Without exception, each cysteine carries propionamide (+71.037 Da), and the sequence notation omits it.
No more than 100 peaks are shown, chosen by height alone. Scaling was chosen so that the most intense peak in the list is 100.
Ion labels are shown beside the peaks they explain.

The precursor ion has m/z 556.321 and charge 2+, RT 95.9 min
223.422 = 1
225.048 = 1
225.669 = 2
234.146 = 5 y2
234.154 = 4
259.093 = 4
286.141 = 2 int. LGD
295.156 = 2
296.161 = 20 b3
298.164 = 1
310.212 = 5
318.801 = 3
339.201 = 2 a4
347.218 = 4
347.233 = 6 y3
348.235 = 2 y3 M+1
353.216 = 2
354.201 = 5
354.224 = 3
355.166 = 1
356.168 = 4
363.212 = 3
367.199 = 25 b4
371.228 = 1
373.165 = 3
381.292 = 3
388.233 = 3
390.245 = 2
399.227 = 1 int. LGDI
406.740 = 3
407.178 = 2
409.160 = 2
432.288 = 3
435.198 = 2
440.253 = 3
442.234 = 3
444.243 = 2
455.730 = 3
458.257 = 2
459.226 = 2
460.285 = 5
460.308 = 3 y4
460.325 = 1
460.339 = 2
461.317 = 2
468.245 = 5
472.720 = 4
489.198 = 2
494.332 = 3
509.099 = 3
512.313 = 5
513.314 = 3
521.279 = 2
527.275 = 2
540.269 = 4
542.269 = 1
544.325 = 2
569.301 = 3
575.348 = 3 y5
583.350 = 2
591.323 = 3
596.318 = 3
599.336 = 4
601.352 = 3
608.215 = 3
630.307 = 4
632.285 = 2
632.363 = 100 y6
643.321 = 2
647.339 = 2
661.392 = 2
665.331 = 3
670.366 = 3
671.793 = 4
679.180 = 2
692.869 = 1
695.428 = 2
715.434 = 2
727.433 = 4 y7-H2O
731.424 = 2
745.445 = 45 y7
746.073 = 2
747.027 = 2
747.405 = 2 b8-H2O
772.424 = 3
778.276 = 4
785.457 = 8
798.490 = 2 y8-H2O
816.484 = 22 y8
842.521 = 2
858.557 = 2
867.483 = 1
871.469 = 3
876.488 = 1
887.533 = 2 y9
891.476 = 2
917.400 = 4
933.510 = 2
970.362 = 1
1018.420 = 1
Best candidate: [Gln->pyro-Glu]-QLAALGDILSK
Est. probability: 99%
Modifications: cyclisation to pyroglutamate on the N-terminus | Explained intensity: 53% | Backbone bonds with an ion: 8 of 10 | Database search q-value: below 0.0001 | Order not shown by the fragments: Q1-L2, S10-K11

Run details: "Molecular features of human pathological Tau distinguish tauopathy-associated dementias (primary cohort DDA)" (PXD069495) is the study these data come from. Species: Homo sapiens. Sample details: material: cerebral cortex; clinical group: chronic traumatic encephalopathy; extract: sarkosyl-insoluble fraction. The protease here was trypsin. The data come from timsTOF Pro.